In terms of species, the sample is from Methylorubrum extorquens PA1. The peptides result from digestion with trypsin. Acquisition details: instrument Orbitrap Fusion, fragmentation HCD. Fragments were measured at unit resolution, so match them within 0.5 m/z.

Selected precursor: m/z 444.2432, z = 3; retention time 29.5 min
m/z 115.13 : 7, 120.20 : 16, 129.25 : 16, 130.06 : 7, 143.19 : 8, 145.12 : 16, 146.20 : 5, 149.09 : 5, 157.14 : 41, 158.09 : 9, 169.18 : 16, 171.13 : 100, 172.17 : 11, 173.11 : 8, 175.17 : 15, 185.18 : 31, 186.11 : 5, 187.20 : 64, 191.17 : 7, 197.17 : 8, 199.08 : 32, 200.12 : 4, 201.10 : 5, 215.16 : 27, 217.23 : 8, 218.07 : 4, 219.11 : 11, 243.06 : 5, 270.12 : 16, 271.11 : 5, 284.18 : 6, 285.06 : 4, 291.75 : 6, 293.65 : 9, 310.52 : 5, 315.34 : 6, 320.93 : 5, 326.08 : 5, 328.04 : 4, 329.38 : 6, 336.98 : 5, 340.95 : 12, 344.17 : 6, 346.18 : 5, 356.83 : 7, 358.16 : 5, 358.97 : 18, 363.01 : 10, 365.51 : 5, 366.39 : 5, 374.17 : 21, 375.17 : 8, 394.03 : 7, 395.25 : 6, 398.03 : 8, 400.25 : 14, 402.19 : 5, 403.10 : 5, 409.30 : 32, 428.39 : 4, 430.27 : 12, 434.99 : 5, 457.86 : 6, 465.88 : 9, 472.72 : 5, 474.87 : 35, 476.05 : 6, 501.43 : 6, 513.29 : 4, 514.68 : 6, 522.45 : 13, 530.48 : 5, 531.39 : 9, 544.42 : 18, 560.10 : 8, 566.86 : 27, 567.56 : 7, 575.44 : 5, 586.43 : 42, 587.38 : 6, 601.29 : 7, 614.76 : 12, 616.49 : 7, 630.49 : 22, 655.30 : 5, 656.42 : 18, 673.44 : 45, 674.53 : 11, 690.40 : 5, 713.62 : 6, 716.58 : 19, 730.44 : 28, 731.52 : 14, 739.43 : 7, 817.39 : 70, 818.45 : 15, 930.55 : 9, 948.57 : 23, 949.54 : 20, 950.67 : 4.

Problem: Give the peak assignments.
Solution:
y1-H2O	157.14
a2	171.13
y1	175.17
b2	199.08
b3	270.12
y3	374.17
y8++	409.30
y9-H2O++	465.88
y9++	474.87
y10-H2O++	522.45
y10++	531.39
y11++	566.86
y5	586.43
y5 isotope	587.38
b6	601.29
y12++	616.49
y6	673.44
y6 isotope	674.53
y7	730.44
y7 isotope	731.52
y8	817.39
y8 isotope	818.45
y9	948.57

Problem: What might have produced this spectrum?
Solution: {"VVALMSGSPDKAR": "99%"}

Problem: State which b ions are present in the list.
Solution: b2, b3 and b6.